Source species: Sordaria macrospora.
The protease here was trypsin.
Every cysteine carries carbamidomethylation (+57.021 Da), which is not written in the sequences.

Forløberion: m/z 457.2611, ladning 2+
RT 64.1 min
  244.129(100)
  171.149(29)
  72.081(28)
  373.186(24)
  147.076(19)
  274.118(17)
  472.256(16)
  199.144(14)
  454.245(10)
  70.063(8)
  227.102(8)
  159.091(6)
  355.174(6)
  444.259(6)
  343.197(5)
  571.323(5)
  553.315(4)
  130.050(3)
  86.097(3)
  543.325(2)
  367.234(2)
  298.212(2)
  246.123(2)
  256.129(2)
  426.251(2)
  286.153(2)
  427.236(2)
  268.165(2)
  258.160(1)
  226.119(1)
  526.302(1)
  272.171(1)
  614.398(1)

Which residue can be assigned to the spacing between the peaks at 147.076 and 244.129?
Delta = 97.053; match: proline (P) (residue mass 97.053).

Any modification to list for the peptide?
No modification to report.

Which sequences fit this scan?
#1 VVSWVVPQ	confident

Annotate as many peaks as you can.
147.076,y1
244.129,y2
343.197,y3
199.144,b2
472.256,b4
571.323,b5
130.050,y1-NH3
226.119,y2-H2O
227.102,y2-NH3
268.165,b3-H2O
454.245,b4-H2O
553.315,b5-H2O
171.149,a2
444.259,a4
543.325,a5
246.123,int(SW-CO)
258.160,int(WV-CO)
274.118,int(SW)
286.153,int(WV)
355.174,int(VSW-H2O)
373.186,int(VSW)
70.063,imm. P
72.081,imm. V
159.091,imm. W

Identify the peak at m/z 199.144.
m/z 199.144: b2, the first 2 residues (VV), charge 1+.

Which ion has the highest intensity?
The peak at m/z 244.129 is the ion y2, which here means the last 2 residues (PQ), charge 1+.

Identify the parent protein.
Uncharacterized protein (SMACR_02856, A0A8S8ZPR3), residues 481 to 488.

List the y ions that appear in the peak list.
y1, y2 and y3.